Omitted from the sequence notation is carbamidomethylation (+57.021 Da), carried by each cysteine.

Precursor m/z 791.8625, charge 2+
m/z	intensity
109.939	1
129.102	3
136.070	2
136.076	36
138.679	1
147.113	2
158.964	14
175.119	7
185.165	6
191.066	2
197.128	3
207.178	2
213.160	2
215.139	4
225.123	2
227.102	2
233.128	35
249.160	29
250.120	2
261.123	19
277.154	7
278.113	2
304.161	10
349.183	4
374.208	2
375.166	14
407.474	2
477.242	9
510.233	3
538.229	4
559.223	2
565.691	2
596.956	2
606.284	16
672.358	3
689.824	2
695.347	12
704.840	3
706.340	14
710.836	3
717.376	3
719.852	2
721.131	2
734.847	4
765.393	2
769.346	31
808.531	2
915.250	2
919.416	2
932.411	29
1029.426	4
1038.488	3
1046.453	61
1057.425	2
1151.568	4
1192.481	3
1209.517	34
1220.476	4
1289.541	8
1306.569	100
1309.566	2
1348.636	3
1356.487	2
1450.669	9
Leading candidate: YLPYNYYEQSSR (99%)
Modified residues: none
Elemental formula: C73H99N17O23
Calculated monoisotopic mass: 1581.7100 Da
Precursor error: +0.3 ppm
Intensity explained: 75%
Bonds covered: 9 of 11
From protein: Beta propeller domain containing protein (NVIE_002220, A0A060HML7)
Location: 357-368
Species: Nitrososphaera viennensis
Precursor neutral mass: 1581.710 Da
Assignments:
| m/z | ion |
|---|---|
| 1306.569 | y10 |
| 1046.453 | y8 |
| 136.076 | immonium Y |
| 233.128 | int PY-CO |
| 1209.517 | y9 |
| 769.346 | y6 |
| 249.160 | a2 |
| 932.411 | y7 |
| 261.123 | int PY |
| 606.284 | y5 |
| 375.166 | int PYN |
| 477.242 | y4 |
| 1289.541 | y10-NH3 |
| 277.154 | b2 |
| 175.119 | y1 |
| 349.183 | y3 |
| 538.229 | int PYNY |
| 1029.426 | y8-NH3 |
| 1192.481 | y9-NH3 |
| 278.113 | int YN |
| 374.208 | b3 |
| 250.120 | int YN-CO |

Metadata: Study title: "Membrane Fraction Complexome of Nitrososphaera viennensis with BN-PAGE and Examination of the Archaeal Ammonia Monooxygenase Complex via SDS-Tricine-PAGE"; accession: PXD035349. Organism(s): Nitrososphaera viennensis EN76. Protease used: trypsin. The data come from Q Exactive HF. Peaks come from MaxQuant's processed lists, in which most multiply charged fragments are given as 1+.